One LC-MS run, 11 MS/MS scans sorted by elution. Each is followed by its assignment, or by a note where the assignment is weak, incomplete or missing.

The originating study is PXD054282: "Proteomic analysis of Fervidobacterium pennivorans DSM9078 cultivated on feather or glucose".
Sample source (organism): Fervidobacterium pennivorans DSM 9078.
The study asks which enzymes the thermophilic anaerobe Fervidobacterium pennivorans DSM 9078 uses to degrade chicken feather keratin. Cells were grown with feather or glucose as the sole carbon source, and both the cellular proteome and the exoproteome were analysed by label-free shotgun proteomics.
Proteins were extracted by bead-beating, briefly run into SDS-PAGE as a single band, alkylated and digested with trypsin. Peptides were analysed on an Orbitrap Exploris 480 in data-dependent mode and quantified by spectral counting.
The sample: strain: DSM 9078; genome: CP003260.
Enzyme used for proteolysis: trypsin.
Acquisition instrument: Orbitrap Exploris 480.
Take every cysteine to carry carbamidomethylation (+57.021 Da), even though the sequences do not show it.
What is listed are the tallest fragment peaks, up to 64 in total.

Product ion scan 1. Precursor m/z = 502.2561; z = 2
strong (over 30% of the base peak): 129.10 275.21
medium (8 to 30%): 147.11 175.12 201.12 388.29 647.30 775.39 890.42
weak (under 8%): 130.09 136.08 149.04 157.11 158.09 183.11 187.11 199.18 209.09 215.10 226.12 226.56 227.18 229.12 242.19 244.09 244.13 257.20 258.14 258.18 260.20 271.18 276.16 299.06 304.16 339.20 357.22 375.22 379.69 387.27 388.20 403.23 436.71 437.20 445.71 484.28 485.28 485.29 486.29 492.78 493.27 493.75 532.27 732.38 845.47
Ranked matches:
- IDKDEVER | firm
Mods: none
Species: Fervidobacterium pennivorans
Interpreted peaks: 157.11 y1-H2O; 158.09 y1-NH3; 175.12 y1; 201.12 a2; 229.12 b2; 304.16 y2; 339.20 b3-H2O; 357.22 b3; 379.69 y6-NH3^2; 388.20 y6^2; 403.23 y3; 436.71 y7-H2O^2; 437.20 y7-NH3^2; 445.71 y7^2; 532.27 y4; 647.30 y5; 775.39 y6; 890.42 y7

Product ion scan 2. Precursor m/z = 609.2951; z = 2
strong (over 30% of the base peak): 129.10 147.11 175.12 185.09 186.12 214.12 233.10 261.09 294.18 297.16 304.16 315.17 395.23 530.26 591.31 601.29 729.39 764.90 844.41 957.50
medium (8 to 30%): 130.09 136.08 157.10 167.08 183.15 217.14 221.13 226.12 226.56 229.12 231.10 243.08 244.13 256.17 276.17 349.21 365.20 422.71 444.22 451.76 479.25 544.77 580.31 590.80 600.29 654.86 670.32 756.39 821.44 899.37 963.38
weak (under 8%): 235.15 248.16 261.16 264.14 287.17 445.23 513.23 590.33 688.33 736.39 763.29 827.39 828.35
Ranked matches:
- EMIDKAPEER | firm
Mods: none
Species: Fervidobacterium pennivorans
Interpreted peaks: 175.12 y1; 229.12 int. ID; 233.10 a2; 243.08 b2-H2O; 244.13 int. DK; 261.09 b2; 304.16 y2; 315.17 int. DKA; 365.20 y6^2; 422.71 y7^2; 479.25 y8^2; 513.23 y4-NH3; 530.26 y4; 544.77 y9^2; 600.29 precursor-H2O^2; 601.29 y5; 670.32 b6-H2O; 688.33 b6; 729.39 y6; 827.39 y7-NH3; 844.41 y7; 957.50 y8

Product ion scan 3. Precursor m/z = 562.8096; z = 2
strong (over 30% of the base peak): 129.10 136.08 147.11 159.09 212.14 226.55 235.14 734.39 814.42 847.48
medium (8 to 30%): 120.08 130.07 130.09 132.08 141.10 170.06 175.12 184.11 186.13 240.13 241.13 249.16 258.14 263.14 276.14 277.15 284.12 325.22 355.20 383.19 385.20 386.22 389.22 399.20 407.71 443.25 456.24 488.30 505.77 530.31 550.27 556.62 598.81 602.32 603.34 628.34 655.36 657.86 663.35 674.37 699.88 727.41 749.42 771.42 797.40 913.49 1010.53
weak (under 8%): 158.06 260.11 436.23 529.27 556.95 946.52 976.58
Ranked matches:
- M[Oxidation]KIAINGFGR with an M+2 precursor | firm
Mods: oxidation on M1
Species: Fervidobacterium pennivorans
Interpreted peaks: 120.08 imm. F; 175.12 y1; 212.14 b2-CH4SO; 276.14 b2; 325.22 b3-CH4SO; 389.22 b3; 436.23 y4; 550.27 y5; 663.35 y6; 734.39 y7; 847.48 y8

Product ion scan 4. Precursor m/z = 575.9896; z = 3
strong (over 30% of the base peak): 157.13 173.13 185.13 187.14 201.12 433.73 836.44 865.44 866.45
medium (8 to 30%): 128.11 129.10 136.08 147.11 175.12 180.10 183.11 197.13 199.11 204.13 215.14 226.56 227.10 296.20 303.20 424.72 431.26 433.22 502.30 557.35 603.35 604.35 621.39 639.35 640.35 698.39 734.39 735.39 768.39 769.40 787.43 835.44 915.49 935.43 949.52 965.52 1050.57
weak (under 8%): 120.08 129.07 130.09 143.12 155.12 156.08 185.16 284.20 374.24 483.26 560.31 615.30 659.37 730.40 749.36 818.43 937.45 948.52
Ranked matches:
- GKAEIQAIGAGAVN[Deamidated]QAVK | tentative
- GKAEIQAIGAGAVNQ[Deamidated]AVK | tentative
Species: Fervidobacterium pennivorans
Interpreted peaks (top candidate): 129.10 y1-H2O; 130.09 y1-NH3; 147.11 y1; 560.31 y5; 659.37 y6; 698.39 b7; 730.40 y7; 735.39 y15^2; 787.43 y8; 915.49 y10; 1050.57 b12-NH3

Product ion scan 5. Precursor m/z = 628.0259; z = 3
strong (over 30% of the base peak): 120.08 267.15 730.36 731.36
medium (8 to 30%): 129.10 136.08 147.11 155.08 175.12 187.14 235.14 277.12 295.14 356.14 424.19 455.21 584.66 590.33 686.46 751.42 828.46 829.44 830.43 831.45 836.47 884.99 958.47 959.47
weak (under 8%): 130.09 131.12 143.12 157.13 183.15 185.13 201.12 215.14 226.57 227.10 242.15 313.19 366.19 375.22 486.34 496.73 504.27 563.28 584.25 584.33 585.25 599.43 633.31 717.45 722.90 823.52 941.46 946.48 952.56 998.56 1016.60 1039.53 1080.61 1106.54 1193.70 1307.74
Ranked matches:
- IPGIGHNLQEHSIVLVR | good
Mods: none
Species: Fervidobacterium pennivorans
Interpreted peaks: 175.12 y1; 183.15 a2; 486.34 y4; 590.33 y16^3; 599.43 y5; 686.46 y6; 722.90 y12^2; 751.42 y13^2; 823.52 y7; 836.47 y15^2; 884.99 y16^2; 952.56 y8; 1080.61 y9; 1193.70 y10; 1307.74 y11

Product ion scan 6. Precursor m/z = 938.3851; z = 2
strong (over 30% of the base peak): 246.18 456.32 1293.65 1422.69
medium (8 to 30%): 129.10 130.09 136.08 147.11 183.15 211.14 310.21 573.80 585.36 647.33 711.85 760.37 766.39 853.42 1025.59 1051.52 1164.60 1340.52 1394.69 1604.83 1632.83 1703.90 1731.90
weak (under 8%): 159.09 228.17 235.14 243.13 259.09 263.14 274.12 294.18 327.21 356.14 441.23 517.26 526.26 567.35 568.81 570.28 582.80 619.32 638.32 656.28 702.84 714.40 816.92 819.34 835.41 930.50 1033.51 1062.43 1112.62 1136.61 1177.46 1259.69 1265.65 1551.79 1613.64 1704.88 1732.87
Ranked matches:
- VYSWYDNEYGYTCR | good
Mods: only the fixed ones
Species: Fervidobacterium pennivorans
Interpreted peaks: 136.08 imm. Y; 159.09 imm. W; 235.14 a2; 263.14 b2; 656.28 y5; 819.34 y6; 1062.43 y8; 1177.46 y9; 1340.52 y10; 1613.64 y12

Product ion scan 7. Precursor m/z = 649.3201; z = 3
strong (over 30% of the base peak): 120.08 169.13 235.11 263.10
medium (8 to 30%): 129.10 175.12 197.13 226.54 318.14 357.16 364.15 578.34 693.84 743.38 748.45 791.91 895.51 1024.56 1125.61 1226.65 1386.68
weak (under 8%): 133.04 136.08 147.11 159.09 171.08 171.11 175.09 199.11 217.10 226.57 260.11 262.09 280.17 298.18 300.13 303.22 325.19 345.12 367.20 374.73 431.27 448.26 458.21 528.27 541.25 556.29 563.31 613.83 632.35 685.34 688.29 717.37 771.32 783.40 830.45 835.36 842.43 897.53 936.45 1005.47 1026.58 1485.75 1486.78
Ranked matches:
- DFTPVCTTEFVAFQKR | firm
Mods: only the fixed ones
Species: Fervidobacterium pennivorans
Interpreted peaks: 120.08 imm. F; 133.04 imm. C(cam); 169.13 int. PV-CO; 171.11 int. VA; 175.12 y1; 197.13 int. PV; 199.11 int. TP; 235.11 a2; 260.11 int. VC; 262.09 int. CT; 263.10 b2; 280.17 int. TPV-H2O; 298.18 int. TPV; 303.22 y2; 325.19 y5^2; 357.16 int. PVC; 364.15 b3; 374.73 y6^2; 431.27 y3; 448.26 y7^2; 458.21 int. TPVC; 528.27 y13^3; 563.31 y9^2; 578.34 y4; 613.83 y10^2; 632.35 y5-NH3; 685.34 y11-NH3^2; 693.84 y11^2; 743.38 y12^2; 748.45 y6; 783.40 y13-NH3^2; 791.91 y13^2; 842.43 y14^2; 895.51 y7; 1024.56 y8; 1125.61 y9; 1226.65 y10; 1386.68 y11; 1485.75 y12

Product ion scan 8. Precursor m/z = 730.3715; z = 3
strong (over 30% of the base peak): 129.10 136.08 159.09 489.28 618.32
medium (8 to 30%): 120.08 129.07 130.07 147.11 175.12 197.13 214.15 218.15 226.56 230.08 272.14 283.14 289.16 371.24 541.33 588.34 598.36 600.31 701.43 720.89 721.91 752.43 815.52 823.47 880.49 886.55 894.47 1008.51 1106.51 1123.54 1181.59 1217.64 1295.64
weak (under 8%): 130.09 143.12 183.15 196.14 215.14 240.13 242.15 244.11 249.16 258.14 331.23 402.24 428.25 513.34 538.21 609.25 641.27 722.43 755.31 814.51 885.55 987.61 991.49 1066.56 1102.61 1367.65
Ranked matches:
- KELGIGPGAGWDNYIESINR | firm
Mods: none
Species: Fervidobacterium pennivorans
Interpreted peaks: 129.07 int. GA; 136.08 imm. Y; 159.09 imm. W; 175.12 y1; 230.08 int. DN; 240.13 b2-H2O; 244.11 int. GW; 258.14 b2; 272.14 y2-NH3; 283.14 int. GPGA; 289.16 y2; 402.24 y3; 428.25 b4; 489.28 y4; 513.34 a5; 541.33 b5; 598.36 b6; 600.31 y5-H2O; 618.32 y5; 752.43 b8; 823.47 b9; 880.49 b10; 894.47 y7; 991.49 y8-NH3; 1008.51 y8; 1066.56 b11; 1106.51 y9-NH3; 1123.54 y9; 1181.59 b12; 1295.64 b13

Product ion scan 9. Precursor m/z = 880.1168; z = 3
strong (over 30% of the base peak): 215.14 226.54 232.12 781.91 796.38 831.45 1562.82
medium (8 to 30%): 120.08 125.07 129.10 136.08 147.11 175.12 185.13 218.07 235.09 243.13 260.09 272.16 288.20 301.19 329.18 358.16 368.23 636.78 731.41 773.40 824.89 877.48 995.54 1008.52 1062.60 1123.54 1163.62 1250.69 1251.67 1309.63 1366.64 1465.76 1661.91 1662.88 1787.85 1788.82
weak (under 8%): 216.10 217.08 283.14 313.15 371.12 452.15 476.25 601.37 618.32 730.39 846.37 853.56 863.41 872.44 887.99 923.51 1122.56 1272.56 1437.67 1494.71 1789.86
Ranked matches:
- LEDGSFGSAIVPSGASTGKFEALELR | firm
Mods: none
Species: Fervidobacterium pennivorans
Interpreted peaks: 120.08 imm. F; 175.12 y1; 185.13 int. AI; 215.14 a2; 216.10 int. GSA; 243.13 b2; 260.09 int. DGS; 272.16 int. SAI; 288.20 y2; 301.19 y5^2; 313.15 int. PSGA; 329.18 int. GSAI; 358.16 b3; 476.25 int. KFEA; 601.37 y5; 773.40 y15-NH3^2; 781.91 y15^2; 831.45 y16^2; 846.37 b9-H2O; 872.44 b19-H2O^2; 877.48 y7; 887.99 y17^2; 923.51 y18^2; 995.54 y20^2; 1062.60 y9; 1465.76 y14; 1562.82 y15

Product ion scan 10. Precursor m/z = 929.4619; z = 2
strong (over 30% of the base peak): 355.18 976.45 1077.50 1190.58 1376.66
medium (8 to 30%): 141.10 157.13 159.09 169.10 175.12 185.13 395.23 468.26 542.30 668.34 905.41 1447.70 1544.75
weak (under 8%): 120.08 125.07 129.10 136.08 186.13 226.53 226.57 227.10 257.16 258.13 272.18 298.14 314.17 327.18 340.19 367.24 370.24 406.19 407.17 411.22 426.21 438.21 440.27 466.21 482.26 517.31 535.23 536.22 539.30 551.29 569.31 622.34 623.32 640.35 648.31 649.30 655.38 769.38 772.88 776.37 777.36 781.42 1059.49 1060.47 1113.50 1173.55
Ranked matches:
- ALEPAWITAQ[Deamidated]QIEACR | tentative
- ALEPAWITAQQ[Deamidated]IEACR | speculative
Species: Fervidobacterium pennivorans
Interpreted peaks (top candidate): 141.10 int. PA-CO; 157.13 a2; 159.09 imm. W; 169.10 int. PA; 175.12 y1; 185.13 b2; 227.10 int. EP; 258.13 int. AW; 298.14 int. EPA; 314.17 b3; 340.19 int. LEP; 355.18 int. PAW; 406.19 y3; 411.22 b4; 468.26 int. PAWI; 482.26 b5; 535.23 y4; 569.31 int. PAWIT; 640.35 a6; 648.31 y5; 668.34 b6; 772.88 y13^2; 776.37 y6; 781.42 b7; 905.41 y7; 976.45 y8; 1059.49 y9-H2O; 1060.47 y9-NH3; 1077.50 y9; 1173.55 y10-NH3; 1190.58 y10; 1376.66 y11; 1447.70 y12; 1544.75 y13

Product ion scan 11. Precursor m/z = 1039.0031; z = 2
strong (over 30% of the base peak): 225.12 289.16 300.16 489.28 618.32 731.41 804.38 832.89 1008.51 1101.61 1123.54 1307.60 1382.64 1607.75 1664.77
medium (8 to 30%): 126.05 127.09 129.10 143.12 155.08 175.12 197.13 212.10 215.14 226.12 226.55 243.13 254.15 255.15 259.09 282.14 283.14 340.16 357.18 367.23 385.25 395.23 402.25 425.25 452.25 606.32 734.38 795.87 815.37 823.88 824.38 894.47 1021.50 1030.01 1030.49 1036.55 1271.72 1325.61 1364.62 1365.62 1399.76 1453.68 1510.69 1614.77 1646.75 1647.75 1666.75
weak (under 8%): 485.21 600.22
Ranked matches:
- ELGIGPGAGW[Oxidation]DNYIESINR | good
Mods: oxidation on W10
Species: Fervidobacterium pennivorans
Interpreted peaks: 127.09 int. GP-CO; 155.08 int. GP; 175.12 y1; 212.10 int. GPG; 215.14 a2; 225.12 b2-H2O; 226.12 int. PGA; 243.13 b2; 282.14 b3-H2O; 283.14 int. GPGA; 289.16 y2; 300.16 b3; 395.23 b4-H2O; 402.25 y3; 452.25 b5-H2O; 485.21 int. PGAGW[Oxidation]; 489.28 y4; 606.32 b7-H2O; 618.32 y5; 731.41 y6; 734.38 b9-H2O; 795.87 y14-NH3^2; 804.38 y14^2; 823.88 y15-H2O^2; 824.38 y15-NH3^2; 832.89 y15^2; 894.47 y7; 1008.51 y8; 1030.49 precursor-NH3^2; 1123.54 y9; 1307.60 y10-H2O; 1325.61 y10; 1364.62 y11-H2O; 1365.62 y11-NH3; 1382.64 y11; 1453.68 y12; 1510.69 y13; 1607.75 y14; 1646.75 y15-H2O; 1647.75 y15-NH3; 1664.77 y15